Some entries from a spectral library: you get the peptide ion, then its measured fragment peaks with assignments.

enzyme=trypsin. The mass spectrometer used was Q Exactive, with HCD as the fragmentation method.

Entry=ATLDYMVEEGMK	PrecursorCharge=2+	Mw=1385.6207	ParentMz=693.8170
ion 97.418: 13, ion 100.076: 29, ion 101.071: 37, ion 110.072: 46, ion 111.044: 25,
ion 120.081: 81, ion 129.102: 90 y1-H2O, ion 130.086: 30 y1-NH3, ion 133.086: 49, ion 136.076: 93 immonium Y,
ion 145.097: 46 a2, ion 147.113: 38 y1, ion 155.070: 25, ion 155.082: 16 b2-H2O, ion 169.134: 87,
ion 171.113: 17, ion 173.092: 47 b2, ion 173.129: 22, ion 175.119: 32, ion 175.144: 60,
ion 176.107: 53, ion 186.091: 12, ion 187.144: 33, ion 197.128: 35, ion 199.097: 15,
ion 201.124: 15, ion 204.135: 27, ion 217.082: 17, ion 218.150: 17, ion 221.127: 35,
ion 229.117: 28, ion 249.161: 14, ion 268.165: 29 b3-H2O, ion 276.191: 51, ion 279.098: 17,
ion 284.161: 13, ion 315.167: 24, ion 316.114: 14 int. EEG, ion 330.167: 15 int. TLD, ion 333.178: 21,
ion 335.175: 49 y3, ion 389.214: 19, ion 390.235: 17, ion 410.138: 15 int. DYM, ion 446.208: 14 y4-H2O,
ion 447.257: 41, ion 464.211: 34, ion 518.259: 20, ion 571.322: 20, ion 575.252: 13 y5-H2O,
ion 593.260: 43 y5, ion 617.321: 13, ion 620.305: 33, ion 658.402: 27, ion 659.314: 19,
ion 676.341: 100, ion 677.332: 31, ion 803.406: 19, ion 805.455: 13, ion 823.367: 48 y7,
ion 892.491: 14, ion 986.433: 31 y8, ion 993.537: 20, ion 1101.459: 45 y9
Estimated confidence: 99%